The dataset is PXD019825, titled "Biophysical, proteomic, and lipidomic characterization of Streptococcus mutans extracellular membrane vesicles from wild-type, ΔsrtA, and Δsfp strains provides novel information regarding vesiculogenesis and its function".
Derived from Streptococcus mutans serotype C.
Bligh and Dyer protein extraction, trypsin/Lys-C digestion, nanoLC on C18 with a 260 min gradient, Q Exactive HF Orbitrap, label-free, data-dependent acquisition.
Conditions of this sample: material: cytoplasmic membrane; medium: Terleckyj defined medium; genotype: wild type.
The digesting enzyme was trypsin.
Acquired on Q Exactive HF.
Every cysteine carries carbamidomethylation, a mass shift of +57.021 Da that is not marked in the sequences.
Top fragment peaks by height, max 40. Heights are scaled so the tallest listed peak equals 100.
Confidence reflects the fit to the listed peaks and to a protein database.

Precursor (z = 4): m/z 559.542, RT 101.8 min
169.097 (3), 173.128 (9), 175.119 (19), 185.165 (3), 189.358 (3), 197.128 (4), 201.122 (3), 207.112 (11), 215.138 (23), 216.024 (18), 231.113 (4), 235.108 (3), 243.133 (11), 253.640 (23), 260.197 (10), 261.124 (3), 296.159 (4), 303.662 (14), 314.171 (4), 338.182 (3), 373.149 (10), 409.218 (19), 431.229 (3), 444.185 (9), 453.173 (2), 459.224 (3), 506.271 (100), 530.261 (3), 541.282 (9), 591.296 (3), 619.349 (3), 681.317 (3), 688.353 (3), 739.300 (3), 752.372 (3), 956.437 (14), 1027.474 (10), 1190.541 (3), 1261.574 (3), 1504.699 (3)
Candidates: {"ELAYAGFSVLHDEALIPAYR": "probable, 90%"}
PTMs: none
Theoretical neutral mass: 2234.1372 Da
Intensity explained: 62%
Cleavages seen: 8 of 19
Precursor neutral mass: 2234.139 Da
Marked peaks: 175.12 is y1, 338.18 is y2, 409.22 is y3, 506.27 is y4, 253.64 is y4²⁺, 619.35 is y5, 243.13 is b2, 314.17 is b3, 752.37 is b7, 296.16 is b3-H2O, 459.22 is b4-H2O, 530.26 is b5-H2O, 215.14 is a2, 169.10 is internal PA, 207.11 is internal AY-CO, 235.11 is internal AY, 453.17 is internal HDEA